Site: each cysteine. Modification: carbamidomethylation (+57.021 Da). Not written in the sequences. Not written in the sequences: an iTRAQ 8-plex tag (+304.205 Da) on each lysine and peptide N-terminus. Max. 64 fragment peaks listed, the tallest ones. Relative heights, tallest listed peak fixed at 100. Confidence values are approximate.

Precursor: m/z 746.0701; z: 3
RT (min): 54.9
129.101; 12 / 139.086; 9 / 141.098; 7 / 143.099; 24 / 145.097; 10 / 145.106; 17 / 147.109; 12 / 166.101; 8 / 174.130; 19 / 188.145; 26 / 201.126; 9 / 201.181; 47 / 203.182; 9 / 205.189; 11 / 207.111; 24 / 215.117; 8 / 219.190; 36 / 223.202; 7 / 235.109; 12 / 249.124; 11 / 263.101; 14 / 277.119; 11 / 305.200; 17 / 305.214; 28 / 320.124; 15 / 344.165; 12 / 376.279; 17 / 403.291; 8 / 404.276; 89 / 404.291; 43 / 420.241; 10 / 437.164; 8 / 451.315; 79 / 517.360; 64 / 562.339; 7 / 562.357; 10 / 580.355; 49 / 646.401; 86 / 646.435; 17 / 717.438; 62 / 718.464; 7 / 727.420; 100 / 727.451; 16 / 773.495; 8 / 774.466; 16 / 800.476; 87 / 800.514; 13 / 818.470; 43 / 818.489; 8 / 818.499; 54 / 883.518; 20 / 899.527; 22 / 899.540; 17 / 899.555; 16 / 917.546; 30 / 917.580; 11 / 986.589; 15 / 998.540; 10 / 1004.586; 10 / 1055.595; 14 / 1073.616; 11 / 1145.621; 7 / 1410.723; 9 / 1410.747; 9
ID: VLEATVSSFDGVFEK
ID confidence: firm
Chemical formula: C88[13C]14H162N22[15N]2O31; Share of listed intensity explained: 54%; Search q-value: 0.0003
Assigned peaks:
m/z 451.315: y(1)
m/z 580.355: y(2)
m/z 727.420: y(3)
m/z 883.518: y(5)
m/z 998.540: y(6)
m/z 1145.621: y(7)
m/z 404.276: b(1)
m/z 517.360: b(2)
m/z 646.401: b(3)
m/z 717.438: b(4)
m/z 818.489: b(5)
m/z 917.546: b(6)
m/z 1004.586: b(7)
m/z 1410.747: b(11)
m/z 562.339: y(2)-H2O
m/z 800.476: b(5)-H2O
m/z 899.555: b(6)-H2O
m/z 986.589: b(7)-H2O
m/z 1073.616: b(8)-H2O
m/z 376.279: a(1)
m/z 263.101: FD internal
m/z 277.119: FE internal
m/z 320.124: FDG internal
m/z 437.164: SSFD internal

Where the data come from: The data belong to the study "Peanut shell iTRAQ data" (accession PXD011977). The sample was sourced from Arachis hypogaea. Conditions of this sample: run type: fraction series; material: shell; extract: high-pH reversed-phase peptide fraction; itraq channels: mixed treatment conditions. Enzyme: trypsin. Recorded on TripleTOF 5600.